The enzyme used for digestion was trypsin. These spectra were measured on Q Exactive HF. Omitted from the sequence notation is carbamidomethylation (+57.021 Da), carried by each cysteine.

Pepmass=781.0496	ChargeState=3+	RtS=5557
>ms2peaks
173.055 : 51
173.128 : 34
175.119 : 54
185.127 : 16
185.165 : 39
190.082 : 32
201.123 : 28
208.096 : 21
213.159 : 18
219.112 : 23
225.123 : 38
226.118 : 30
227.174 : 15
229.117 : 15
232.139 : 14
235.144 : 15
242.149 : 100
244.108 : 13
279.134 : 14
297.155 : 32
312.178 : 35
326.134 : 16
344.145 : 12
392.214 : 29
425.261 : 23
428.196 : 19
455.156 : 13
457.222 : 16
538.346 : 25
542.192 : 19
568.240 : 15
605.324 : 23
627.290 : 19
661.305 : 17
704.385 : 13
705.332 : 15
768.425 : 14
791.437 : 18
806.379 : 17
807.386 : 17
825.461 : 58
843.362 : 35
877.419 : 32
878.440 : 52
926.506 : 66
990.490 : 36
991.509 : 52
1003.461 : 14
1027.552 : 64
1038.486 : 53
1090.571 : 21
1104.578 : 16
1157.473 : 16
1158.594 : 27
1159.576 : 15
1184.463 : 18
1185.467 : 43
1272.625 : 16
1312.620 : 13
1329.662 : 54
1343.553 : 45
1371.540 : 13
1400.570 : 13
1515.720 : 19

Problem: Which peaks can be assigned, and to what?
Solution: 175.119: y1, 225.123: b2-NH3, 242.149: b2, 312.178: y2, 425.261: y3, 538.346: y4, 768.425: y6, 825.461: y7, 926.506: y8, 1027.552: y9, 1158.594: y10, 1272.625: y11, 1312.620: y12-NH3, 1329.662: y12, 1515.720: y13

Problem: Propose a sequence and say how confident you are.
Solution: LQLGGNDQWGNMTTGTELIHR 0.99

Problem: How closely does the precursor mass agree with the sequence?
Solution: Calculation gives m/z 781.0500, hence an error of -0.5 ppm.

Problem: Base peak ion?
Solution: Ion: b2. m/z: 242.149. Corresponds to the first 2 residues (LQ), charge 1+.

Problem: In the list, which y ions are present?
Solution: y1, y2, y3, y4, y6, y7, y8, y9, y10, y11, y12 and y13.